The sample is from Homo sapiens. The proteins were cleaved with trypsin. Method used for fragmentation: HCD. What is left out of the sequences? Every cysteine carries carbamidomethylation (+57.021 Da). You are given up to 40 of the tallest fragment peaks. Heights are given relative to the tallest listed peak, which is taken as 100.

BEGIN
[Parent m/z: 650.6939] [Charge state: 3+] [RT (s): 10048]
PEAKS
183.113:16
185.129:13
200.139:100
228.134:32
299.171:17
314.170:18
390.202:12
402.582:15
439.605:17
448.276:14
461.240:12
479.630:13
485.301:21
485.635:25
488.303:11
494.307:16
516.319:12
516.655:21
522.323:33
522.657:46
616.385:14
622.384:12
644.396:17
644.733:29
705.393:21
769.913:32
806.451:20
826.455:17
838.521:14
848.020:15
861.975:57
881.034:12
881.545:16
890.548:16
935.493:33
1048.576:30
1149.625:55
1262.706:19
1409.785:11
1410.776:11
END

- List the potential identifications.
  #1 NIAIEFLTLENEIFRK, high

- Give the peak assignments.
  806.451 y6; 935.493 y7 +E; 1048.576 y8 +L; 1149.625 y9 +T; 1262.706 y10 +L; 1409.785 y11 +F; 705.393 y11++; 769.913 y12++ +E; 826.455 y13++ +I; 861.975 y14++ +A; 228.134 b2 +NI; 299.171 b3 +A; 200.139 a2; 185.129 internal-IA; 314.170 internal-AIE; 390.202 internal-IEF; 461.240 internal-AIEF

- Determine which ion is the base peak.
  mz=200.139; ion=a2; description=the first 2 residues (NI), charge 1+, minus CO